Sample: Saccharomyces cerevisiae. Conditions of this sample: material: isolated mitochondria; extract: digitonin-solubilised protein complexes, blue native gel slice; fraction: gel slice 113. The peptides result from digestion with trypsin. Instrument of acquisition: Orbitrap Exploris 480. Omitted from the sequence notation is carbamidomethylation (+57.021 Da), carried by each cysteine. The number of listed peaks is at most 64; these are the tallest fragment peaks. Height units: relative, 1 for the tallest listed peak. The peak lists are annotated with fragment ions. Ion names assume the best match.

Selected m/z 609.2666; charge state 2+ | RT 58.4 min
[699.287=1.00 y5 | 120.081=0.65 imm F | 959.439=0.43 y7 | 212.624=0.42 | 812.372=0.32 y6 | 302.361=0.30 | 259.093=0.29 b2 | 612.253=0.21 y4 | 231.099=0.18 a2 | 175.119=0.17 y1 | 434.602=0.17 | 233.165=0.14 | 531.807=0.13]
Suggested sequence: EEFISCYNR (confidence 99%)
Calculated monoisotopic mass: 1216.5183 Da | Error: +0.3 ppm | Cleavages seen: 5 of 8 | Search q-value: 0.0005 | From protein: Mitochondrial nuclease (NUC1, P08466) | Residues: 75-83 | Organism: Saccharomyces cerevisiae | Precursor neutral mass: 1216.519 Da